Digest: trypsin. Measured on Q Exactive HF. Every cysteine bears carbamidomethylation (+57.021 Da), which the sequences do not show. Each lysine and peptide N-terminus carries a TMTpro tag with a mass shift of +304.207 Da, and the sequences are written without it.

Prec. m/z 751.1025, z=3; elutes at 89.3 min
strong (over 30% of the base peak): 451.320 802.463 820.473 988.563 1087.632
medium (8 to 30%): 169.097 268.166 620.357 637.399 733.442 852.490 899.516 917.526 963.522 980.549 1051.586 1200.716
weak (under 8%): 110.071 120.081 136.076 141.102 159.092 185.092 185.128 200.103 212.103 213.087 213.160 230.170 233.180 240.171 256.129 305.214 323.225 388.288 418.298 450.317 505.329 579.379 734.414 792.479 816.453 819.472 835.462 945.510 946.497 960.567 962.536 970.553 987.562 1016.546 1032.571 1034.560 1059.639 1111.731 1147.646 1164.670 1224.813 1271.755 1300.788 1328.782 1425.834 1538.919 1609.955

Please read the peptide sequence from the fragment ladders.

With a charge of 3+, the precursor at m/z 751.1025 amounts to 2250.286 Da as a neutral molecule.

Reading the y ions from the C-terminus, with water plus a proton (19.018) as the start:
y1 451.320: +432.302 = K(+304.21)
y2 637.399: +186.079 = W
y4 852.490: +215.091 = a gap, perhaps N + T, or Q + S
y5 980.549: +128.059 = Q
y6 1051.586: +71.037 = A
y7 1164.670: +113.084 = L/I
MH+ - last y ion: 1086.62 = an unassigned stretch

b ions, from the N-terminus, starting at a proton (1.007):
b1 418.298: +417.291 = L/I with the terminal +304.21
b2 505.329: +87.031 = S
b3 620.357: +115.028 = D
b4 733.442: +113.085 = L/I
b5 820.473: +87.031 = S
b6 917.526: +97.053 = P
b7 988.563: +71.037 = A
b8 1087.632: +99.069 = V
b9 1200.716: +113.084 = L/I
b10 1271.755: +71.039 = A

Together the steps give LSDLSPAVLAQ[gap 215.091]WK, with each open stretch written as its mass. L is written for L/I.

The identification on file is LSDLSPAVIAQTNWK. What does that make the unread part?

The gap of 215.091 is TN, calculated 215.091.
Peptide mass: 2250.287 Da (calculated).

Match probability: 99%
Annotation: 141.102 [int. PA-CO], 159.092 [imm(W)], 169.097 [int. PA], 185.092 [int. SP], 185.128 [int. IA], 200.103 [int. AQ], 213.160 [int. VI], 256.129 [int. SPA], 268.166 [int. PAV], 305.214 [whole tag], 418.298 [b1], 451.320 [y1], 505.329 [b2], 620.357 [b3], 637.399 [y2], 733.442 [b4], 734.414 [y3-NH3], 792.479 [a5], 802.463 [b5-H2O], 820.473 [b5], 835.462 [y4-NH3], 852.490 [y4], 899.516 [b6-H2O], 917.526 [b6], 960.567 [a7], 962.536 [y5-H2O], 963.522 [y5-NH3], 970.553 [b7-H2O], 980.549 [y5], 988.563 [b7], 1034.560 [y6-NH3], 1051.586 [y6], 1059.639 [a8], 1087.632 [b8], 1147.646 [y7-NH3], 1164.670 [y7], 1200.716 [b9], 1271.755 [b10]